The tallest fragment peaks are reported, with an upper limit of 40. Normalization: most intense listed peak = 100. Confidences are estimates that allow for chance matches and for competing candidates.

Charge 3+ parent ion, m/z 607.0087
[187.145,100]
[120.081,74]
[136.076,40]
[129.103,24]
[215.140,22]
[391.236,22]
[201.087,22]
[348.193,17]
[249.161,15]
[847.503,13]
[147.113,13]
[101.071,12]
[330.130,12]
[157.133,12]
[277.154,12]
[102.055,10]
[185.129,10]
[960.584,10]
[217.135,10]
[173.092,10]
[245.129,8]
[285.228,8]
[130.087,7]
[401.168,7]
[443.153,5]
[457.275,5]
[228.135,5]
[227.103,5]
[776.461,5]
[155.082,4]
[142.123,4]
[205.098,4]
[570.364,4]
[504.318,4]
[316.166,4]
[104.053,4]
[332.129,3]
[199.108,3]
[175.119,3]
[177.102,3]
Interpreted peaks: 147.113 [y1 +K]; 391.236 [y3 +PF]; 504.318 [y4 +L]; 776.461 [y7 +GSK]; 847.503 [y8 +A]; 960.584 [y9 +L]; 215.140 [b2 +TL]; 129.103 [y1-H2O]; 130.087 [y1-NH3]; 277.154 [y2-NH3]; 187.145 [a2]; 157.133 [LA-CO internal]; 173.092 [AE-CO internal]; 185.129 [LA internal]; 201.087 [AE internal]; 217.135 [PF-CO internal]; 245.129 [PF internal]; 330.130 [AEE internal]; 332.129 [EAM internal]; 401.168 [AEEA internal]; 102.055 [imm(E)]; 104.053 [imm(M)]; 120.081 [imm(F)]
Assignment: TLAEEAMLLAGSKLPFK
Assignment confidence: fairly high, 90%
Mass error: +4.5 ppm; Intensity explained: 75%; Backbone bonds with an ion: 7 of 16; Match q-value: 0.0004; From protein: Large ribosomal subunit protein uL16 (rplP, A0A0B7GX64); Residues: 113-129; Order not shown by the fragments: T1-L2, A3-L8, G11-K13, P15-F16

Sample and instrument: Conditions of this sample: material: cell pellet. Digestion: trypsin. Instrument for these spectra: Q Exactive.